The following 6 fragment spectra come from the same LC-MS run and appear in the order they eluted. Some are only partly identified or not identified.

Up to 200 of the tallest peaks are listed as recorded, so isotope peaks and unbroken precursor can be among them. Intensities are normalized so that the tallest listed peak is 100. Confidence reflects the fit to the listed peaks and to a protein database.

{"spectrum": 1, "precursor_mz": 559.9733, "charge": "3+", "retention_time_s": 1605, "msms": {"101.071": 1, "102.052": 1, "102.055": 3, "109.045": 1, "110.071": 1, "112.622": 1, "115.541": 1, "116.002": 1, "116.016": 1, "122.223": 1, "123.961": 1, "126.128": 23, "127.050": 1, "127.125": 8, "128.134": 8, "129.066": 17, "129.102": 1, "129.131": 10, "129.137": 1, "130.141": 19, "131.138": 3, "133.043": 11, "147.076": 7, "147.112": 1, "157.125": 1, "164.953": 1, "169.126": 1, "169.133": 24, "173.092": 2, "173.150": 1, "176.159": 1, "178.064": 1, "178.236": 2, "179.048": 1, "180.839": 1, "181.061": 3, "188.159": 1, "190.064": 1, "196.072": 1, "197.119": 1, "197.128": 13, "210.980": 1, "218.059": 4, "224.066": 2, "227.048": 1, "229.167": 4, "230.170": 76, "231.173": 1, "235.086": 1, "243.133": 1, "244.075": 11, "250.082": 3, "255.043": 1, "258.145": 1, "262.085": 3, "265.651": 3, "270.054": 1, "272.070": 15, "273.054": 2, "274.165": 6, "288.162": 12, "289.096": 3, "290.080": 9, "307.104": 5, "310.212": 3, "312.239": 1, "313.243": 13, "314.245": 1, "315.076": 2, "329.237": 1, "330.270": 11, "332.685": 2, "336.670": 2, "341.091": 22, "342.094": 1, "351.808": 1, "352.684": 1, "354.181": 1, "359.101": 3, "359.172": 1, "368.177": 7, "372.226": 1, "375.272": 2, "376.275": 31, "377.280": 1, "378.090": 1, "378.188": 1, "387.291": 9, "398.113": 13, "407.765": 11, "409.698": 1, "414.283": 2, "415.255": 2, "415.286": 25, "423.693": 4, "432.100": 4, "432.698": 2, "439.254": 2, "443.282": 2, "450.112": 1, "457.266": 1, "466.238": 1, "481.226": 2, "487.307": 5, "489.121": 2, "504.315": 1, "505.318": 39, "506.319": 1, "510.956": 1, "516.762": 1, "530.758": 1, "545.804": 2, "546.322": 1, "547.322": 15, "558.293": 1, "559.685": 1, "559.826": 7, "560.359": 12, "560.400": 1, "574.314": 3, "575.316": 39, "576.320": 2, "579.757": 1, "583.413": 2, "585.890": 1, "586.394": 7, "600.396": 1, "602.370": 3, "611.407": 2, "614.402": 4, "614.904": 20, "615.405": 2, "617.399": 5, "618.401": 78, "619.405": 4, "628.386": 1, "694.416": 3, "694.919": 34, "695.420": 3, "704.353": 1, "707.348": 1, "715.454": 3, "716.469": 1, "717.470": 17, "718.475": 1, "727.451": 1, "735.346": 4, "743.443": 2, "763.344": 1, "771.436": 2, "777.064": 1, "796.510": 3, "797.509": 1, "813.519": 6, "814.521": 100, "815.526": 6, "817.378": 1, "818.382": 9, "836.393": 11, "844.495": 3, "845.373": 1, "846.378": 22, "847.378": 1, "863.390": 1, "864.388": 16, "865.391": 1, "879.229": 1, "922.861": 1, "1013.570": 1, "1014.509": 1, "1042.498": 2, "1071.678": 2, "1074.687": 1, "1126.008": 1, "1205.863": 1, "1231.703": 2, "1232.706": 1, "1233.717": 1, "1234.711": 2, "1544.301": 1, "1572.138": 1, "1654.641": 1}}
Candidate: EC[+57.0215]C[+57.0215]GK[+229.1629]PVLEK[+229.1629]
Probability correct: 99%
Molecular formula: C66[13C]8H126N16[15N]2O21S2; Calculated monoisotopic mass: 1676.8995 Da; Protein's organism: Felis catus
Marked peaks: 102.055 a1 | 126.128 reporter | 127.125 reporter | 128.134 reporter | 129.131 reporter | 129.137 reporter | 130.141 reporter | 131.138 reporter | 133.043 immonium C(cam) | 169.133 int PV-CO | 190.064 int C[+57.0215]G-CO | 197.128 int PV | 218.059 int C[+57.0215]G | 230.170 cleaved tag | 231.173 cleaved tag 13C | 243.133 int LE | 262.085 a2 | 272.070 b2-H2O | 290.080 b2 | 310.212 int PVL | 376.275 y1 | 377.280 y1 13C | 378.090 int C[+57.0215]C[+57.0215]G | 387.291 int GK[+229.1629]-CO | 407.765 y5++ | 415.286 int GK[+229.1629] | 423.693 b5-H2O++ | 432.100 b3-H2O | 432.698 b5++ | 439.254 int PVLE | 450.112 b3 | 481.226 b6++ | 487.307 y2-H2O | 489.121 b4-H2O | 505.318 y2 | 506.319 y2 13C | 530.758 b7++ | 575.316 int C[+57.0215]GK[+229.1629] | 576.320 int C[+57.0215]GK[+229.1629] 13C | 586.394 y6++ | 600.396 y3-H2O | 611.407 int GK[+229.1629]PV | 614.904 y7++ | 615.405 y7++ 13C | 618.401 y3 | 619.405 y3 13C | 694.919 y8++ | 695.420 y8++ 13C | 717.470 y4 | 718.475 y4 13C | 735.346 int C[+57.0215]C[+57.0215]GK[+229.1629] | 796.510 y5-H2O | 797.509 y5-H2O 13C | 814.521 y5 | 815.526 y5 13C | 836.393 a5 | 846.378 b5-H2O | 847.378 b5-H2O 13C | 864.388 b5 | 865.391 b5 13C | 1042.498 b7-H2O

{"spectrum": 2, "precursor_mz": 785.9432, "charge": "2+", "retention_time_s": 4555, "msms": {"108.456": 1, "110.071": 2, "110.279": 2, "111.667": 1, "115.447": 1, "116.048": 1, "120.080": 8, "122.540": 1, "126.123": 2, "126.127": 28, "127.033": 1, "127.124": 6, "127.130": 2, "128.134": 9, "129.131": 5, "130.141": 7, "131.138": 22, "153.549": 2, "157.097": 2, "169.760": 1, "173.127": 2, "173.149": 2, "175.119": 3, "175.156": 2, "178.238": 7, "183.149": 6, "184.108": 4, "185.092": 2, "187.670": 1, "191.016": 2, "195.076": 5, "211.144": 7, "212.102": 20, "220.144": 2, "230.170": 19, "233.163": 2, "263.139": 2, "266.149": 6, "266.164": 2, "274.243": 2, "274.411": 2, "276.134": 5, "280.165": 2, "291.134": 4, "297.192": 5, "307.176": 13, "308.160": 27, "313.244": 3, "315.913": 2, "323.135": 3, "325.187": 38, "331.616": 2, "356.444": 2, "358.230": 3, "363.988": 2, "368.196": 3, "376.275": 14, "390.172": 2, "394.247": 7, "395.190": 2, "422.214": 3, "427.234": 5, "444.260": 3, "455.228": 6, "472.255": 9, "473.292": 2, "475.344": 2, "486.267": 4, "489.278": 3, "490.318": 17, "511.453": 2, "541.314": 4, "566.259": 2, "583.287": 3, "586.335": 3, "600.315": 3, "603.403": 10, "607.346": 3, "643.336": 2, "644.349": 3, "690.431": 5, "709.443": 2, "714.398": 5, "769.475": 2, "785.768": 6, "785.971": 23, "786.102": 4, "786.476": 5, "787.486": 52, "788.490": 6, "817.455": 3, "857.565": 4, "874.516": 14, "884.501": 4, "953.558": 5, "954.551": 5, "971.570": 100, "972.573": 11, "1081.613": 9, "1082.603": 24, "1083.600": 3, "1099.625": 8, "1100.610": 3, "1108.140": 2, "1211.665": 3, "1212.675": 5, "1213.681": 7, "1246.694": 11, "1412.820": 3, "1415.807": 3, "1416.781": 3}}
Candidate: NPLFQPSPSLNK[+229.1629]
Probability correct: 99%
Molecular formula: C69[13C]4H116N17[15N]O20; Calculated monoisotopic mass: 1569.8718 Da; Protein's organism: Felis catus
Marked peaks: 120.080 immonium F | 126.123 reporter | 126.127 reporter | 127.124 reporter | 127.130 reporter | 128.134 reporter | 129.131 reporter | 130.141 reporter | 131.138 reporter | 157.097 int PS-CO | 183.149 int PL-CO | 184.108 a2 | 185.092 int PS | 195.076 b2-NH3 | 211.144 int PL | 212.102 b2 | 230.170 cleaved tag | 276.134 int FQ | 297.192 a3 | 307.176 b3-H2O | 308.160 b3-NH3 | 325.187 b3 | 376.275 y1 | 444.260 a4 | 455.228 b4-NH3 | 472.255 b4 | 473.292 y2-NH3 | 486.267 int PLFQ | 490.318 y2 | 541.314 y8-H2O++ | 583.287 b5-NH3 | 600.315 b5 | 603.403 y3 | 690.431 y4 | 769.475 y5-H2O | 874.516 y6 | 953.558 y7-H2O | 954.551 y7-NH3 | 971.570 y7 | 972.573 y7 13C | 1081.613 y8-H2O | 1082.603 y8-NH3 | 1083.600 y8-NH3 13C | 1099.625 y8 | 1246.694 y9

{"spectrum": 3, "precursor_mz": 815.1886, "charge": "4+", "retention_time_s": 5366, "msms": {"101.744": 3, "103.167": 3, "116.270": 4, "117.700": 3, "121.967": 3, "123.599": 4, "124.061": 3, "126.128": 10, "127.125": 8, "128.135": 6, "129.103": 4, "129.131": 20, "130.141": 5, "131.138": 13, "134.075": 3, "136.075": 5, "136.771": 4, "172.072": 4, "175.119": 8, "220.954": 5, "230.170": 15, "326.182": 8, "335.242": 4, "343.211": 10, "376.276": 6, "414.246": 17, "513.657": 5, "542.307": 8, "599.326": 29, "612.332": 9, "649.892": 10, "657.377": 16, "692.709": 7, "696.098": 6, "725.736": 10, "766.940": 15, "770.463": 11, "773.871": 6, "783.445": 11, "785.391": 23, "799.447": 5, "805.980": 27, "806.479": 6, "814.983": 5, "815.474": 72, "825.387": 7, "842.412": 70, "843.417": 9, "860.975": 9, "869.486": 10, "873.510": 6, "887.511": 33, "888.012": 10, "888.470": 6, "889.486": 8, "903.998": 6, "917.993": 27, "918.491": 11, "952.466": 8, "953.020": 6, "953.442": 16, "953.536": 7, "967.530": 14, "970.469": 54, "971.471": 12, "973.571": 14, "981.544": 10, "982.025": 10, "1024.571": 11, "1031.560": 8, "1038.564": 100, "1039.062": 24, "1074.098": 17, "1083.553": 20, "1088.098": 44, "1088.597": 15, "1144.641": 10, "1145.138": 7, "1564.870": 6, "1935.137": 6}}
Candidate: AGIPK[+229.1629]EEVK[+229.1629]EAYMGNVLQGGEGQAPAR
Probability correct: 99%
Molecular formula: C136[13C]8H235N37[15N]2O44S; Calculated monoisotopic mass: 3256.7280 Da; Protein's organism: Felis catus
Marked peaks: 126.128 reporter | 127.125 reporter | 128.135 reporter | 129.131 reporter | 130.141 reporter | 131.138 reporter | 136.075 immonium Y | 172.072 int GN | 175.119 y1 | 230.170 cleaved tag | 326.182 y3-NH3 | 343.211 y3 | 414.246 y4 | 542.307 y5 | 599.326 y6 | 692.709 b15+++ | 725.736 b16+++ | 770.463 b10++ | 785.391 y8 | 805.980 b11++ | 806.479 b11++ 13C | 825.387 y9-NH3 | 842.412 y9 | 843.417 y9 13C | 887.511 b12++ | 888.012 b12++ 13C | 952.466 y10-H2O | 953.442 y10-NH3 | 970.469 y10 | 971.471 y10 13C | 981.544 b14++ | 1038.564 b15++ | 1039.062 b15++ 13C | 1083.553 y11 | 1088.098 b16++ | 1088.597 b16++ 13C | 1144.641 b17++ | 1145.138 b17++ 13C

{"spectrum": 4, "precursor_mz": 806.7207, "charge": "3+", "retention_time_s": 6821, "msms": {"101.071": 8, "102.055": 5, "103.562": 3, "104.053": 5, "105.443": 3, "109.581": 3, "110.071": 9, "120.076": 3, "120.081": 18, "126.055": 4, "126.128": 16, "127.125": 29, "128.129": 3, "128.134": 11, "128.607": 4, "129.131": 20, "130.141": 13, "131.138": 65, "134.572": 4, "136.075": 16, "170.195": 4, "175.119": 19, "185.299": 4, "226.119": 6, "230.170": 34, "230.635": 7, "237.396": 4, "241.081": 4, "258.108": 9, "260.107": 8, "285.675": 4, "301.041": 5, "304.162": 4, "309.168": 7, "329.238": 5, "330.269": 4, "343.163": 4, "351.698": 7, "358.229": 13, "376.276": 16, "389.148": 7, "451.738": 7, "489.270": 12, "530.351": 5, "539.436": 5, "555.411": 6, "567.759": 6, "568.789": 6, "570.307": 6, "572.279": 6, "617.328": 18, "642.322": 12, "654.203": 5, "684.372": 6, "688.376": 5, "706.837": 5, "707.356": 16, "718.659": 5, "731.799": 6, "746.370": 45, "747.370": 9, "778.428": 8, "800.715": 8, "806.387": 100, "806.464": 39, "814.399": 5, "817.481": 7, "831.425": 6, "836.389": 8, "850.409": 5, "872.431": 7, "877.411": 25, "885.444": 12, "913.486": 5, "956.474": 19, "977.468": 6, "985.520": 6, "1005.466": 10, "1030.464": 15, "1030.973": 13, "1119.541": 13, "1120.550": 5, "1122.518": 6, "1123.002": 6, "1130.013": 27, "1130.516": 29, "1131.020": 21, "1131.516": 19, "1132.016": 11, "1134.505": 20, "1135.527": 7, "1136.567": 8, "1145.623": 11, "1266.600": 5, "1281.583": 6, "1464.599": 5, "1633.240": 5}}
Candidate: [+229.1629]-QMQEMQEFYAAELERER isolated at M+1
Probability correct: 99%
Molecular formula: C100[13C]4H162N27[15N]O34S2; Calculated monoisotopic mass: 2416.1354 Da; Protein's organism: Felis catus
Marked peaks: 101.071 immonium Q | 102.055 immonium E | 104.053 immonium M | 120.081 immonium F | 126.128 reporter | 127.125 reporter | 128.129 reporter | 128.134 reporter | 129.131 reporter | 130.141 reporter | 131.138 reporter | 136.075 immonium Y | 175.119 y1 | 230.170 cleaved tag | 230.635 y3++ | 258.108 int QE | 260.107 int MQ | 304.162 y2 | 351.698 y5++ | 358.229 b1 | 389.148 int MQE | 451.738 y7++ | 489.270 b2 | 568.789 y9++ | 572.279 y4-NH3 | 617.328 b3 | 642.322 y10++ | 684.372 y5-H2O | 706.837 y11++ | 746.370 b4 | 747.370 b4 13C | 800.715 precursor-NH3+++ | 806.387 precursor+++ | 814.399 y6-NH3 | 831.425 y6 | 836.389 y13++ | 877.411 b5 | 885.444 y7-NH3 | 956.474 y8-NH3 | 977.468 a6 | 1005.466 b6 | 1030.464 y16++ | 1030.973 y16++ 13C | 1119.541 y9-NH3 | 1120.550 y9-NH3 13C | 1134.505 b7 | 1136.567 y9 | 1266.600 y10-NH3 | 1281.583 b8

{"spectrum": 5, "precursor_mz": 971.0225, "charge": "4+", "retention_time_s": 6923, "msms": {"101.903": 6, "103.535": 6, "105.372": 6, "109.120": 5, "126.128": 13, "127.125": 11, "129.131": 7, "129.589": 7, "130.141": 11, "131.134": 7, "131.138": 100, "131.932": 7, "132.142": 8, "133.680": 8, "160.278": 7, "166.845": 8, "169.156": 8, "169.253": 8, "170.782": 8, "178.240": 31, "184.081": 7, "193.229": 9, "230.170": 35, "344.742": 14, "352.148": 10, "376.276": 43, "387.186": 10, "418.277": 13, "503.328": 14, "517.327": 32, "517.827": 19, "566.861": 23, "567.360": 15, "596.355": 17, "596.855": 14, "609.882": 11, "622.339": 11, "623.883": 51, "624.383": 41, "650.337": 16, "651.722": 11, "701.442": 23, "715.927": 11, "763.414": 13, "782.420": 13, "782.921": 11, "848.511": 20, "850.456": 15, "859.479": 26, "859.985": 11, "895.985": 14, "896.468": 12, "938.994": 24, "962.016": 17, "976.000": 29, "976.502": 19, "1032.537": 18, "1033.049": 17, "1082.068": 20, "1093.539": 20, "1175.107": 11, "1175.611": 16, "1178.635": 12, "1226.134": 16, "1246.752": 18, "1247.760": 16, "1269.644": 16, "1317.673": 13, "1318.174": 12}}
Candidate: [+229.1629]-K[+229.1629]TFPTVNPSTGEVIC[+57.0215]QVAEGDK[+229.1629]EDVDK[+229.1629] isolated at M+1
Probability correct: 90%
Molecular formula: C158[13C]16H283N37[15N]4O55S; Calculated monoisotopic mass: 3879.0747 Da; Protein's organism: Felis catus
Marked peaks: 126.128 reporter | 127.125 reporter | 129.131 reporter | 130.141 reporter | 131.134 reporter | 131.138 reporter | 132.142 reporter 13C | 230.170 cleaved tag | 344.742 b2++ | 376.276 y1 | 387.186 int TGEV | 418.277 b3++ | 517.327 b5++ | 517.827 b5++ 13C | 566.861 b6++ | 567.360 b6++ 13C | 596.355 y6++ | 596.855 y6++ 13C | 623.883 b7++ | 624.383 b7++ 13C | 715.927 b9++ | 782.420 y10++ | 782.921 y10++ 13C | 859.479 b12++ | 859.985 b12++ 13C | 895.985 y12++ | 976.000 y13++ | 976.502 y13++ 13C | 1032.537 y14++ | 1082.068 y15++ | 1175.107 y17++ | 1175.611 y17++ 13C | 1246.752 b7 | 1247.760 b7 13C | 1317.673 y20++ | 1318.174 y20++ 13C

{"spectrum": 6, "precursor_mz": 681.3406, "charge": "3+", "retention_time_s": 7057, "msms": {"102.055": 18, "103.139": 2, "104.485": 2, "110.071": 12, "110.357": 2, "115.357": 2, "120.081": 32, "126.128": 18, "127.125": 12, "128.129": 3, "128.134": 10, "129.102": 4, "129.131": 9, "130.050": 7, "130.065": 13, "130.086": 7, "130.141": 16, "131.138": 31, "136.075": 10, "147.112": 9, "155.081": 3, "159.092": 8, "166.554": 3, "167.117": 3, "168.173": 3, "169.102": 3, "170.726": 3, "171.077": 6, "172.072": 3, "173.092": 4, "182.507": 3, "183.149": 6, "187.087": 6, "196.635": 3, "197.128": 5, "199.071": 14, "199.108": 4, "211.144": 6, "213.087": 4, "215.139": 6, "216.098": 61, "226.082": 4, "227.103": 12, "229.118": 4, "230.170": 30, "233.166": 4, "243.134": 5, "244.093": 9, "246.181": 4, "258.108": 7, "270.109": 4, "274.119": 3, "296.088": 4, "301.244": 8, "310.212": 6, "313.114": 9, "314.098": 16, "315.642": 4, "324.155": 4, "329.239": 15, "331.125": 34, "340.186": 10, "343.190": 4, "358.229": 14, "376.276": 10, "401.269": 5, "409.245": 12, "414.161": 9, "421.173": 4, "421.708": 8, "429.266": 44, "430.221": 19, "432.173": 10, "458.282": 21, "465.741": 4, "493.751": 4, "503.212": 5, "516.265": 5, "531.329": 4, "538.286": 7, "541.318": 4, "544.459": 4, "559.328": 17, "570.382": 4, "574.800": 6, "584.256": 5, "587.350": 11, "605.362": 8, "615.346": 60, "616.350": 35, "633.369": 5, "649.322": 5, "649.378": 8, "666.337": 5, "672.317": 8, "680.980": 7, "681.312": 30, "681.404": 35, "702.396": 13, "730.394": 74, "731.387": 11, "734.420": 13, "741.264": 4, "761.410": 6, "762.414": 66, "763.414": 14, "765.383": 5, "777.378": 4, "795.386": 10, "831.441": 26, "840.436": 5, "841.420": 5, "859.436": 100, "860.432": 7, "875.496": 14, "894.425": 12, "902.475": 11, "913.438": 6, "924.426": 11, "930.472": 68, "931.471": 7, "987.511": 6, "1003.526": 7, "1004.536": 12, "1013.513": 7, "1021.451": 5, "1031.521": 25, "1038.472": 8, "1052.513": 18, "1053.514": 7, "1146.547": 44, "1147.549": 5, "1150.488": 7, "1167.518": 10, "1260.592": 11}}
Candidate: unknown

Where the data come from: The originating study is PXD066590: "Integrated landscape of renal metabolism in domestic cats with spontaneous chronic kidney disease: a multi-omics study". Organism of origin: Felis catus. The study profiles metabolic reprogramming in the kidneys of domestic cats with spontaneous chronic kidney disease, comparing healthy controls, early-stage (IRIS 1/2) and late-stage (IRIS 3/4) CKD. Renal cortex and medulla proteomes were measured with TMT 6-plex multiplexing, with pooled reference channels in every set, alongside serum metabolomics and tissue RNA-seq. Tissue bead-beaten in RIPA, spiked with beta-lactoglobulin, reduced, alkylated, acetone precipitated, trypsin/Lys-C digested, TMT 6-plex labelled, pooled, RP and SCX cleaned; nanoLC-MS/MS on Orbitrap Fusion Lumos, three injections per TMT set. Proteins were digested with trypsin. The spectra were recorded on Orbitrap Fusion Lumos.